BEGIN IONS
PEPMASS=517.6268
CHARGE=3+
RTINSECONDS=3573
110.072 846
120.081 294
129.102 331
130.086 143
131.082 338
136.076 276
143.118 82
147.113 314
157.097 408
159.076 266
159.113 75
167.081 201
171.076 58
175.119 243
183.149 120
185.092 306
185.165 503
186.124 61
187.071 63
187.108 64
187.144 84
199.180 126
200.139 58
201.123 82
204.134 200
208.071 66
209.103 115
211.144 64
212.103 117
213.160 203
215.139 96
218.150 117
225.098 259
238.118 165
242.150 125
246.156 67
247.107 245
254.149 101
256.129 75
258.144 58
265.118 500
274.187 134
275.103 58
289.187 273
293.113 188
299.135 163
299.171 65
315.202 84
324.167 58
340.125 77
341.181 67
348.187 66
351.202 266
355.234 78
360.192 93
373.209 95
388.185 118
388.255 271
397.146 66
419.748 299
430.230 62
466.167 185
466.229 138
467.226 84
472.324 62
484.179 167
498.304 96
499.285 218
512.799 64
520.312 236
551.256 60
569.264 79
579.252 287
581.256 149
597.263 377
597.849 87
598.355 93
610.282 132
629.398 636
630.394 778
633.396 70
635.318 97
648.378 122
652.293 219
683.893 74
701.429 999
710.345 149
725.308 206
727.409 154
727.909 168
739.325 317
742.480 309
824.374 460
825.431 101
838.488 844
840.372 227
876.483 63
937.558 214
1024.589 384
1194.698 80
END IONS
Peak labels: y7 (701.429), imm(H) (110.072), y8 (838.488), y6 (630.394), a2 (157.097), y10 (1024.589), b2 (185.092), y8 2+ (419.748), y1 (175.119), y9 (937.558), b2-H2O (167.081), y15 2+ M+1 (727.909), b3-H2O (238.118), y15 2+ (727.409), y13 2+ (648.378), y12 2+ M+1 (598.355), y12 2+ (597.849), y12 (1194.698), b3 (256.129), y14 2+ (683.893), y2 (246.156), y10 2+ (512.799), y4 (472.324), GLS internal (258.144), SVH internal (324.167)
Sequences that fit:
* PSATGLSVHAGTLLAR (99%)
Modified residues: none | Molecular formula: C67H115N21O21 | Error: +0.6 ppm | Share of listed intensity explained: 35% | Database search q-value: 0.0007 | Species: Dicentrarchus labrax

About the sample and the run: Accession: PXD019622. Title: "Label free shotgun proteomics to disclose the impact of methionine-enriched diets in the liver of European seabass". Sampled organism(s): Dicentrarchus labrax. Conditions of this sample: material: liver; time: 85 days of feeding. Proteolysis: trypsin. The instrument was Q Exactive.